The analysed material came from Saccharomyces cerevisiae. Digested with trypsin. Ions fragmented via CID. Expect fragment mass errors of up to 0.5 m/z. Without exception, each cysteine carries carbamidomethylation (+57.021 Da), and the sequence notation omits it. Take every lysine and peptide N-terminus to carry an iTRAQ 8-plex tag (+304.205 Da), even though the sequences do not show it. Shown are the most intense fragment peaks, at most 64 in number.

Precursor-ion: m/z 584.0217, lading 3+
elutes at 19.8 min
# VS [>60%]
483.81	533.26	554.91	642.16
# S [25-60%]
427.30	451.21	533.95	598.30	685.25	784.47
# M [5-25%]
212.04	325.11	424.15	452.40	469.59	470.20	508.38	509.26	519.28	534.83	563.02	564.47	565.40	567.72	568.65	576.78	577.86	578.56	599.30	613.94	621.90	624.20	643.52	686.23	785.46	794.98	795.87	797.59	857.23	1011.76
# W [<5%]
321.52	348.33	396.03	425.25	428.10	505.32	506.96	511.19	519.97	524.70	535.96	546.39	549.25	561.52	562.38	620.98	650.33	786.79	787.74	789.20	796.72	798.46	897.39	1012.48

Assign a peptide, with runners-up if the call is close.
LSHPNIVSFK
ID confidence: 99%
Competing matches: none

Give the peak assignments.
b5++ 427.30
y1+ 451.21
y1+ 13C 452.40
b6++ 483.81
b2+ 505.32
b7++ 533.26
y7++ 554.91
b8-H2O++ 567.72
b8++ 576.78
y2+ 598.30
y2+ 13C 599.30
b3+ 642.16
b9++ 650.33
y3+ 685.25
y3+ 13C 686.23
y4+ 784.47
y4+ 13C 785.46
y5+ 897.39

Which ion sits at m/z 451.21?
The peak at m/z 451.21 is assigned to y1+, which represents the last residue (K), charge 1+.